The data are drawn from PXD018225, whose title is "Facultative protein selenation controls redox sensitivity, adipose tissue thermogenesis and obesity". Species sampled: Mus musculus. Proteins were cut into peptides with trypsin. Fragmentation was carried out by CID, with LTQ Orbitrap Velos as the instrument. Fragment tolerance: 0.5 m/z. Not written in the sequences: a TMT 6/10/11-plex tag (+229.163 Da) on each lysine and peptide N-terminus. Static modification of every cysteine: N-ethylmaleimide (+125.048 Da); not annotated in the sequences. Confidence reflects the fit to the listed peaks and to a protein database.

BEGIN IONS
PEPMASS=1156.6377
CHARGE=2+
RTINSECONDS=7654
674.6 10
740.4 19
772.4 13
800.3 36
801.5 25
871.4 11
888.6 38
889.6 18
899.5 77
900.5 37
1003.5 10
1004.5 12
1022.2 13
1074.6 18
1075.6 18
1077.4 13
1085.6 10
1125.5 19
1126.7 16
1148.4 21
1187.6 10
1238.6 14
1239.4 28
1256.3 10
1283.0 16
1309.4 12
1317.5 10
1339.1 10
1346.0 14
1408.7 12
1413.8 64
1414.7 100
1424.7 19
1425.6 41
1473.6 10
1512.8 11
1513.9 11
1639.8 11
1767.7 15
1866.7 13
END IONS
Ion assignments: y5 = 674.6, y7 = 888.6, y8 = 1003.5, y9 = 1074.6, y10 = 1187.6, y12 = 1413.8, y13 = 1512.8, b4 = 800.3, b5 = 899.5, b7 = 1125.5, b8 = 1238.6, b10 = 1424.7, a4 = 772.4, a5 = 871.4, y7 13C = 889.6, b5 13C = 900.5, b7 13C = 1126.7, y13 13C = 1513.9
Rank 1: DLNCVPEIADTLGAVAK
Estimated confidence: confident
Modified residues: only the fixed ones
Formula: C96[13C]8H172N22[15N]2O32S
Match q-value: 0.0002
From protein: Protein arginine N-methyltransferase 5 (Prmt5, Q8CIG8)
Protein positions: 19-35
Order not shown by the fragments: D1-C4, P6-E7, T11-L12, G13-K17